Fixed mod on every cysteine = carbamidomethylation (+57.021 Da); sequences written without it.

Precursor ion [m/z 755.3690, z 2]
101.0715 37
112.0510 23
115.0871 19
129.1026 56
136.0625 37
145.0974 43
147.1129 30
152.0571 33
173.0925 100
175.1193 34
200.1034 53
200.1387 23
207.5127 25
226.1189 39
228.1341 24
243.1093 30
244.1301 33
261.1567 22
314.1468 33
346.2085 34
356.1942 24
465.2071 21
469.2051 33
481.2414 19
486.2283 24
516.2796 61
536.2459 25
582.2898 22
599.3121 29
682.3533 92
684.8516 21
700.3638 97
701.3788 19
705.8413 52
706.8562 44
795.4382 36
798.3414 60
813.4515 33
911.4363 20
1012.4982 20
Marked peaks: immonium Q = 101.0715, y1-H2O = 129.1026, a2 = 145.0974, y1 = 147.1129, b2 = 173.0925, internal AQ = 200.1034, y2-H2O = 200.1387, b3-H2O = 226.1189, internal NI = 228.1341, internal QN = 243.1093, b3 = 244.1301, internal AQN = 314.1468, y4 = 346.2085, internal QNI = 356.1942, b5-NH3 = 469.2051, b5 = 486.2283, y6-H3PO4 = 516.2796, b6-NH3 = 582.2898, b6 = 599.3121, y8-H3PO4 = 700.3638, y8-H3PO4 iso1 = 701.3788, y8 = 798.3414, y9-H3PO4 = 813.4515
Assignment: TAAQNIIPSS(ph)TGAAK
Probability correct: 55%
Next best: TAAQNIIPSST(ph)GAAK (prob. 30%); TAAQNIIPS(ph)STGAAK (prob. 10%)
These differ only in where the modification sits.

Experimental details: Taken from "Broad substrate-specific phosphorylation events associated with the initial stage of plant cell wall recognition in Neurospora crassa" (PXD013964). The sample under study is from Neurospora crassa. Sample conditions: strain: FGSC 2489; genotype: wild type; medium: Vogel's salts, pre-grown on 2% sucrose; treatment: D-galacturonic acid + L-rhamnose; dose: 1 mM each; time: 2 minute; extract: IMAC phosphopeptide enrichment. The measurements were made on Q Exactive.